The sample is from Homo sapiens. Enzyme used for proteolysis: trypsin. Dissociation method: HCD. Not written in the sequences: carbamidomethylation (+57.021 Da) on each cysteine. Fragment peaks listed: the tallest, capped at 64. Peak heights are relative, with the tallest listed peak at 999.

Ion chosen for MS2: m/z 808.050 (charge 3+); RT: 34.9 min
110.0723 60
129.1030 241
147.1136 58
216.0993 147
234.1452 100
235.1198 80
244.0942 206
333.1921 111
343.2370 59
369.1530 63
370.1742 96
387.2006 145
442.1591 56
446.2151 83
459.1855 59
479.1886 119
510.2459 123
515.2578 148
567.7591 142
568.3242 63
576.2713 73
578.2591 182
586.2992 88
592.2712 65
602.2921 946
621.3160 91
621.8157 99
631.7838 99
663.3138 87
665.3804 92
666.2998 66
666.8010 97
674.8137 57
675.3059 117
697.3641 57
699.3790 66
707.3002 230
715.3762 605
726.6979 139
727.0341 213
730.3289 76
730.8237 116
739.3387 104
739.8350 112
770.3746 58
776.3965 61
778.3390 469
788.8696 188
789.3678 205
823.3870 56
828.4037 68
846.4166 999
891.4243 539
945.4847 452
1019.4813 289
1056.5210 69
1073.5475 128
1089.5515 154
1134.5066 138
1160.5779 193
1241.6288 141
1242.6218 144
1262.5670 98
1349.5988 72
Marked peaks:
y1 +K: 147.1136
y2 +S: 234.1452
y3 +H(ox): 387.2006
y4 +Q: 515.2578
y5 +S: 602.2921
y6 +L: 715.3762
y7 +M: 846.4166
y8 +V: 945.4847
y9 +Q: 1073.5475
y10 +S: 1160.5779
b4: 479.1886
b5 +V: 578.2591
b6 +E: 707.3002
b7 +A: 778.3390
b8 +L: 891.4243
b8 2+: 446.2151
b9 +Q: 1019.4813
b9 2+: 510.2459
b10 +D: 1134.5066
b10 2+: 567.7591
b11 +Q: 1262.5670
b11 2+: 631.7838
b12 +S: 1349.5988
b12 2+: 675.3059
b13 2+ +Q: 739.3387
b14 2+ +V: 788.8696
y1-H2O: 129.1030
y3-NH3: 370.1742
y6-H2O: 697.3641
y7-H2O: 828.4037
y9-NH3: 1056.5210
b12-H2O 2+: 666.2998
b13-H2O 2+: 730.3289
b13-NH3 2+: 730.8237
internal QS: 216.0993
internal QD: 244.0942
internal SQH(ox): 369.1530
internal QDQS: 459.1855
internal PEHVE: 592.2712
internal PEHVEA: 663.3138
immonium H: 110.0723
b12-H2O 2+ M+1: 666.8010
b13 2+ M+1: 739.8350
b14 2+ M+1: 789.3678
Peptide: DPEHVEALQDQSQVMLSQH(ox)SK, probability 90%; or DPEHVEALQDQSQVM(ox)LSQHSK, probability 5%
Matched intensity: 82% | Protein's organism: Homo sapiens | Measured neutral mass: 2421.128 Da